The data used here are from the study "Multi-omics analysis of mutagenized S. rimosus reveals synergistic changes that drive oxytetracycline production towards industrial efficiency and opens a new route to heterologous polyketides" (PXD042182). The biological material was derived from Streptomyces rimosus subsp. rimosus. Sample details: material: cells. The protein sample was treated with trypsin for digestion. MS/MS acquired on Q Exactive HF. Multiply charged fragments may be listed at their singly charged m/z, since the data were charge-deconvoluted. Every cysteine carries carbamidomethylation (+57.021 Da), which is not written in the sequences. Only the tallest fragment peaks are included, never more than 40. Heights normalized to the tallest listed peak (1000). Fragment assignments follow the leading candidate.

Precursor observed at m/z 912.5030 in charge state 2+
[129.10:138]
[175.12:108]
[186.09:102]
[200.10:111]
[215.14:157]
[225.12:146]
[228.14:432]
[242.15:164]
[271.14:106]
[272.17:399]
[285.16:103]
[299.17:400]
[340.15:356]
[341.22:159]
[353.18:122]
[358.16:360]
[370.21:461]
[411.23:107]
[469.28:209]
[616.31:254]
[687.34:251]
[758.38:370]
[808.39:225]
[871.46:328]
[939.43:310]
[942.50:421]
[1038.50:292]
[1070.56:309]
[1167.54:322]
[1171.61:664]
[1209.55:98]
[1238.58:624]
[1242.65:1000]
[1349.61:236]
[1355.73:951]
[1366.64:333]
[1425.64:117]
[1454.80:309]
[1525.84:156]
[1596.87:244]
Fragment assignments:
y1 175.12
int(QA) 200.10
b2 228.14
int(AAV) 242.15
int(QAA) 271.14
y2 272.17
b3 299.17
b4-NH3 353.18
b4 370.21
b5 469.28
y5 616.31
y6 687.34
y7 758.38
y8 871.46
y9 942.50
y10 1070.56
y11 1171.61
y12 1242.65
y13 1355.73
y14 1454.80
y15 1525.84
y16 1596.87
Rank 1: VQAAVIATQALAASQEPR
Conf.: 0.99
Chemical formula: C78H134N24O26
Monoisotopic mass: 1822.9901 Da
Explained intensity: 65%
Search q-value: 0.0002
Species: Streptomyces rimosus
Order not shown by the fragments: V1-Q2, S14-E16